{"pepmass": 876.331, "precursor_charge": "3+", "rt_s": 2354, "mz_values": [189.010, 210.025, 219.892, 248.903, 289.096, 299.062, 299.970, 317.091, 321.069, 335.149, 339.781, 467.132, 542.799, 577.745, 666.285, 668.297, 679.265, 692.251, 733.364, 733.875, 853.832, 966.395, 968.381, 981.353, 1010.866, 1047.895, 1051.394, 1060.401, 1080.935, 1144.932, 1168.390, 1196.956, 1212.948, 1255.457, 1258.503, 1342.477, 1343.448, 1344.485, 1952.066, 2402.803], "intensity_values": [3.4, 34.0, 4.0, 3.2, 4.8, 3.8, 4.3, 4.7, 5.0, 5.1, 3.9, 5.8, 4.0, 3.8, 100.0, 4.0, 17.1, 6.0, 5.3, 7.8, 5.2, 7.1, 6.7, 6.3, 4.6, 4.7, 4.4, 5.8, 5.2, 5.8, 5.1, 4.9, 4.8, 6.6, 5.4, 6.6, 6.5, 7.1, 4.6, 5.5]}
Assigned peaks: 968.381 b15++ | 1342.477 y10+ | 1255.457 y9+ | 692.251 y5+ | 467.132 y3+ | 1080.935 b17++ | 1168.390 y8+ | 1212.948 y18++ | 289.096 y2-H2O+ | 1051.394 y16++
Proposed peptide: TTYC[Carbamidomethyl]RPSC[Carbamidomethyl]C[Carbamidomethyl]VSSC[Carbamidomethyl]C[Carbamidomethyl]RPQC[Carbamidomethyl]C[Carbamidomethyl]Q (very likely, 90%)
Modifications: carbamidomethylation on C4, carbamidomethylation on C8, carbamidomethylation on C9, carbamidomethylation on C13, carbamidomethylation on C14, carbamidomethylation on C18 and carbamidomethylation on C19
Calculated mass: 2625.9732 Da
Intensity explained: 16%
Backbone bonds with an ion: 7 of 19
Termini: one end was not made by the enzyme

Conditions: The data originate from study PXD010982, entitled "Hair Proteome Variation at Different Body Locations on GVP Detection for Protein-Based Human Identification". This one is from Homo sapiens. The sample: material: hair. Digestion of the proteins employed trypsin. Which instrument and fragmentation? Q Exactive and HCD.